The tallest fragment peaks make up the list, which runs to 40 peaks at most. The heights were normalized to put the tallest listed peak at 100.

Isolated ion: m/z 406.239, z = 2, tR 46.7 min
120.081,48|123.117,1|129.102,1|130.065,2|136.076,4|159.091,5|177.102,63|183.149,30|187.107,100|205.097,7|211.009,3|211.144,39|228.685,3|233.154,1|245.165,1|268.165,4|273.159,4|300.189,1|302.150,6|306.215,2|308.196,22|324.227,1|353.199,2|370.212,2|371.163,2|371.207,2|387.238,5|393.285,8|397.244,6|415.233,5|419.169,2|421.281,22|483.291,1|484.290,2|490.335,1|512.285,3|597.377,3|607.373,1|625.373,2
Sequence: GFPLPLPA 98%
Chemical formula: C41H62N8O9
Backbone bonds with an ion: 5 of 7
Measured neutral mass: 810.463 Da
Peak identities:
ion	m/z
y2	187.107
y3	300.189
y4	397.244
b2	205.097
b3	302.150
b4	415.233
b5	512.285
b6	625.373
a2	177.102
a4	387.238
a5	484.290
a6	597.377
int PL-CO	183.149
int PL	211.144
int PLP	308.196
int LPL	324.227
int PLPL	421.281
immonium F	120.081

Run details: Proteolytic enzyme: trypsin. Spectra were recorded on Q Exactive HF using HCD fragmentation.